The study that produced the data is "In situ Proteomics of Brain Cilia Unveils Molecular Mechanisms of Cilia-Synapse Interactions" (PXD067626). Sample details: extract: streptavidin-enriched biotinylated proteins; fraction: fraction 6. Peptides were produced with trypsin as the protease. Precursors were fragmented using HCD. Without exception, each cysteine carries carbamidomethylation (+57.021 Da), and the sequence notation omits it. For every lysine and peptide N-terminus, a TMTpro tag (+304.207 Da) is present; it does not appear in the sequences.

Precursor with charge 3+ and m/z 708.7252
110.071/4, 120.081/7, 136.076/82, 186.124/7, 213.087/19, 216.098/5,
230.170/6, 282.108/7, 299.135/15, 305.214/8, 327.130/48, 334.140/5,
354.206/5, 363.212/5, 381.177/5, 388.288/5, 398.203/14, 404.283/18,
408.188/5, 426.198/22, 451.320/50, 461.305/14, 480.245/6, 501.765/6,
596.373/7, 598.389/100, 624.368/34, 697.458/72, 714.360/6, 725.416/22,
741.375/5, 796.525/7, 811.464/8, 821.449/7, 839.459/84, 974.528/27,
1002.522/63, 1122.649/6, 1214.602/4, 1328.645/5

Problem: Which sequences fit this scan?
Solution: VGYTNYPDNVVFK (0.99)

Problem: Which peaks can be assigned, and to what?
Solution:
imm F: 120.08
imm Y: 136.08
int(PD): 213.09
int(TN): 216.10
cleaved tag: 305.21
int(PDN): 327.13
b1: 404.28
int(PDNV): 426.20
y1: 451.32
b2: 461.31
a3: 596.37
y2: 598.39
b3: 624.37
y3: 697.46
b4: 725.42
y4: 796.53
a5: 811.46
b5-H2O: 821.45
b5: 839.46
a6: 974.53
b6: 1002.52
y7: 1122.65
b8: 1214.60
b9: 1328.65